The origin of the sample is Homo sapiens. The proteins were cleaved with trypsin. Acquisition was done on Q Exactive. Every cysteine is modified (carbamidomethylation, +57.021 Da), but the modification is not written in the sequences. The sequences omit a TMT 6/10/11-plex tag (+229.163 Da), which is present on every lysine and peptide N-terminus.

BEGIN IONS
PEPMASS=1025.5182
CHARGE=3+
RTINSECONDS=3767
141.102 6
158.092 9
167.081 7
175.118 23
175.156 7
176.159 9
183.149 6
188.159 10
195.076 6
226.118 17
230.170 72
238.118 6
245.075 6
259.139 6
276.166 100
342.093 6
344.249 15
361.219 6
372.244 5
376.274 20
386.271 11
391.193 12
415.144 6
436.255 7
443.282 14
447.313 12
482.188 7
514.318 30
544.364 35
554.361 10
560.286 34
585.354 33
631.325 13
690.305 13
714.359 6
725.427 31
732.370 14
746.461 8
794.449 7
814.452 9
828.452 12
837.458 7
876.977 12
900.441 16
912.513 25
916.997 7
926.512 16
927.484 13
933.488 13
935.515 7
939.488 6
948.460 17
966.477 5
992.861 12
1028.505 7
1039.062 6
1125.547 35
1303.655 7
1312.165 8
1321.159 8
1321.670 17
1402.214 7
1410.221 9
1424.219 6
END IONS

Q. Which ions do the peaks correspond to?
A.
- 175.118: y1 +R
- 276.166: y2 +T
- 391.193: y3 +D
- 690.305: y6 +PSD
- 900.441: y8 +PL
- 1028.505: y9 +Q
- 1125.547: y10 +P
- 1321.670: y12 +PV
- 386.271: b1 +R
- 158.092: y1-NH3
- 259.139: y2-NH3
- 1303.655: y12-H2O
- 554.361: b3-H3PO4
- 828.452: b10-H3PO4++
- 876.977: b11-H3PO4++
- 926.512: b12-H3PO4++
- 1039.062: b14-H3PO4++
- 992.861: prec-H3PO4+++
- 415.144: PSDD internal
- 436.255: PQPL internal
- 230.170: cleaved tag

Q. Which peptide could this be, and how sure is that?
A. RVS(ph)EVEEEKEPVPQPLPSDDTR (confidence 99%)

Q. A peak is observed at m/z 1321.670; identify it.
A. Peak at m/z 1321.670, assigned y12: the last 12 residues (PVPQPLPSDDTR), charge 1+.

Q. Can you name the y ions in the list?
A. y1, y2, y3, y6, y8, y9, y10 and y12.